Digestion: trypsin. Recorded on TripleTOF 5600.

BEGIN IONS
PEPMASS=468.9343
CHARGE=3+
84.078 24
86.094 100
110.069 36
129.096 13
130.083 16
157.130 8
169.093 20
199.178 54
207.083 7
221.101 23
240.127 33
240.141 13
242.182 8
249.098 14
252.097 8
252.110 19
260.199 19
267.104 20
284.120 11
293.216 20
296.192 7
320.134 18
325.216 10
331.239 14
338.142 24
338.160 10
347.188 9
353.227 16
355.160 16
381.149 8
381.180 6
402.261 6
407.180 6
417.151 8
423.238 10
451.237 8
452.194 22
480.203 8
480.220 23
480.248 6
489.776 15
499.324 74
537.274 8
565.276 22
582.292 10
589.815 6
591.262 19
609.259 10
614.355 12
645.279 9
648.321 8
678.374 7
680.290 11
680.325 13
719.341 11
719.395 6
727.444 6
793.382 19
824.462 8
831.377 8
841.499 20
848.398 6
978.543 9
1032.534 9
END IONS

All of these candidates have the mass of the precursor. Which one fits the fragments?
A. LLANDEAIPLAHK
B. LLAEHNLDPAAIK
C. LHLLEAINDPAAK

Pick B, LLAEHNLDPAAIK. Count of matched b and y ions: 1 for A, 8 for B and 0 for C.

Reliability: secure
Fragment ions:
y2: 260.20
y3: 331.24
y5: 499.32
y6: 614.36
y7: 727.44
y9: 978.54
y9++: 489.78
y11++: 589.82
y8-NH3: 824.46
internal AEHN: 452.19
internal HNLD: 480.22